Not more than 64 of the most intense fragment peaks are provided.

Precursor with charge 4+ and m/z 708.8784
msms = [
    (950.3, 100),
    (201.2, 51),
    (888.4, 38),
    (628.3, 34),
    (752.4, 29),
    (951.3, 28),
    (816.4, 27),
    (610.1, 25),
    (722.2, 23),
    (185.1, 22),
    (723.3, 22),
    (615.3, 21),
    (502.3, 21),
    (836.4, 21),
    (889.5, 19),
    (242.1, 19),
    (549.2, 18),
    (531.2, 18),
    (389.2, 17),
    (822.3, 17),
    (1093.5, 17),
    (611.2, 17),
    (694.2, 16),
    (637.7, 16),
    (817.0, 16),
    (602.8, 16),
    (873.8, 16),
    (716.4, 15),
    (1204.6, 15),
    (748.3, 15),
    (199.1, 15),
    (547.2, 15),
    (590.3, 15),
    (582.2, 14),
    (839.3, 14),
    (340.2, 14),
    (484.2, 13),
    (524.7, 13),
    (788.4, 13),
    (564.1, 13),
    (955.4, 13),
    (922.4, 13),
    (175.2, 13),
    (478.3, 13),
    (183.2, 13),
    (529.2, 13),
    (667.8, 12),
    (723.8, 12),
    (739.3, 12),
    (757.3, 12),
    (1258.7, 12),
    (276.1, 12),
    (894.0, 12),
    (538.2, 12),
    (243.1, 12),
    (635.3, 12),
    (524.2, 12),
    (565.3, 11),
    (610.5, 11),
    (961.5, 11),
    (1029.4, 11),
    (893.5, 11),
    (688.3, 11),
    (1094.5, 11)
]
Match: DLDEHPDQPPLLQLQNNIHLLLEK (very strong)
Mods: none | Monoisotopic mass: 2831.4818 Da | Precursor mass error: +1.0 ppm | Explained intensity: 42% | Cleavages seen: 12 of 23 | Protein's organism: Trichodesmium erythraeum | Measured neutral mass: 2831.484 Da | Order not fixed by the main ion series: D1-H5, P6-D7, P10-L11, L12-Q13, L14-Q15, N16-I18, E23-K24
Peak assignments: a2 at 201.2; y2 at 276.1; y3 at 389.2; y4 at 502.3; b9²⁺ at 524.2; y9²⁺ at 547.2; a5 at 582.2; b5 at 610.1; y5 at 615.3; y16³⁺ at 628.3; y11²⁺ at 667.8; y6 at 752.4; y13²⁺ at 788.4; b7 at 822.3; y15²⁺ at 894.0; b8 at 950.3; b8+i at 951.3; b9-H2O at 1029.4; y9 at 1093.5; y9+i at 1094.5; y10-NH3 at 1204.6

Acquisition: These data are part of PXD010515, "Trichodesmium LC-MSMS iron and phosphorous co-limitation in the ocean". Sample organism: Trichodesmium erythraeum IMS101. Experimental condition: strain: IMS101. Proteolysis: trypsin. Instrument: Orbitrap Fusion. MS2 resolution: low (0.5 m/z tolerance).